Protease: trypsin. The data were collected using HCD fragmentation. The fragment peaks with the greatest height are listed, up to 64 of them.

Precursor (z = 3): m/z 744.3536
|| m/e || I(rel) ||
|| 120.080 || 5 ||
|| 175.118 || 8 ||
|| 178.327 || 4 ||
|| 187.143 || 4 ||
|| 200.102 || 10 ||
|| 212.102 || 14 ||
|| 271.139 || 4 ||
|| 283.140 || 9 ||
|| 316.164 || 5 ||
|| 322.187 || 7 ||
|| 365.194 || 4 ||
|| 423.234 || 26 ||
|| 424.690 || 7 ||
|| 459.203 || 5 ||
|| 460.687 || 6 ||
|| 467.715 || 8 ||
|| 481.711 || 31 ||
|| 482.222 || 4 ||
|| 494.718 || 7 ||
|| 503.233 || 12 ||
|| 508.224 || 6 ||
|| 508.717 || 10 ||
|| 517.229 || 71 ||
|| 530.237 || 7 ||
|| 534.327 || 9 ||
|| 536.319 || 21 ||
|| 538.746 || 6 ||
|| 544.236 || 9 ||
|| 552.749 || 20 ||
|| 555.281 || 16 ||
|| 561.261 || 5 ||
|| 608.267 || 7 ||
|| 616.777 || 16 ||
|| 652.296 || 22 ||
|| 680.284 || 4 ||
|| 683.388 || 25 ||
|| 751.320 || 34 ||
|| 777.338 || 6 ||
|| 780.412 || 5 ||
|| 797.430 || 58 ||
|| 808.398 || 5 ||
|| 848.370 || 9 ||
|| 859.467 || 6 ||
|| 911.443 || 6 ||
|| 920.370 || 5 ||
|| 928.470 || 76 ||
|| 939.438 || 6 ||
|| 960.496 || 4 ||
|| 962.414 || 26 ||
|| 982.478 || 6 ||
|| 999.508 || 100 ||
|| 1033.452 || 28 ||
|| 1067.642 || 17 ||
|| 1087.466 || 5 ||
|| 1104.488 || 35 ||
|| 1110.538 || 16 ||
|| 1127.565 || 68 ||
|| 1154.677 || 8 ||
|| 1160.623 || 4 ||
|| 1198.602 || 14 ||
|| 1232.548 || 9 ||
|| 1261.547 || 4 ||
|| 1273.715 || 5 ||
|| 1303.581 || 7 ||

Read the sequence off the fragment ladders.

The precursor, m/z 744.3536 with charge state 3+, has neutral mass 2230.039 Da.

y-ion ladder, read starting at the C-terminus, from H2O plus a proton (19.018):
y1 175.118: +156.100 = R
y2 322.187: +147.069 = F
y3 423.234: +101.047 = T
y4 536.319: +113.085 = L/I
y5 683.388: +147.069 = F
y6 797.430: +114.042 = N
y7 928.470: +131.040 = M
y8 999.508: +71.038 = A
y9 1127.565: +128.057 = Q
y10 1198.602: +71.037 = A
Remaining mass between the last y ion and MH+: 1032.44 = an unread stretch

b series, reading in from the N-terminus, initial value a proton (1.007):
b? 365.194: +364.187 = an unread stretch
b? 680.284: +315.090 = maybe C(+125.05) + S; order not shown
b? 751.320: +71.036 = A
b? 848.370: +97.050 = P
b? 962.414: +114.044 = N
b? 1033.452: +71.038 = A
b? 1104.488: +71.036 = A
b? 1232.548: +128.060 = Q
b? 1303.581: +71.033 = A

Together the steps give [364.187][315.090]APNAAQAMNFLTFR, with each open stretch written as its mass. I and L are not distinguished.

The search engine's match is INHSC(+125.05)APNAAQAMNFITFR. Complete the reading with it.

The gap of 364.187 is INH, calculated 364.186.
The gap of 315.090 is SC(+125.05), calculated 315.089.
The whole peptide comes to 2230.041 Da, against 2230.039 measured.

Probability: 99%
Fragment assignments:
ion	m/z
y_8	999.51
y_7	928.47
b_9++	517.23
y_9	1127.57
y_6	797.43
b_10	1104.49
b_6	751.32
b_8++	481.71
b_9	1033.45
b_8	962.41
y_3	423.23
y_5	683.39
b_12++	652.30
y_4	536.32
b_10++	552.75
y_9-NH3	1110.54
y_9-H2O++	555.28
b_11++	616.78
int PN	212.10
y_10	1198.60
b_9-NH3++	508.72
int AQ	200.10
int APN	283.14
b_7	848.37
b_11	1232.55
b_10-NH3++	544.24
y_1	175.12
y_2	322.19
b_7++	424.69
b_11-NH3++	608.27
b_12	1303.58
y_8-NH3	982.48
b_9-H2O++	508.22
y_7-NH3	911.44
imm F	120.08
b_10-NH3	1087.47
int AAQ	271.14
b_3	365.19
b_5	680.28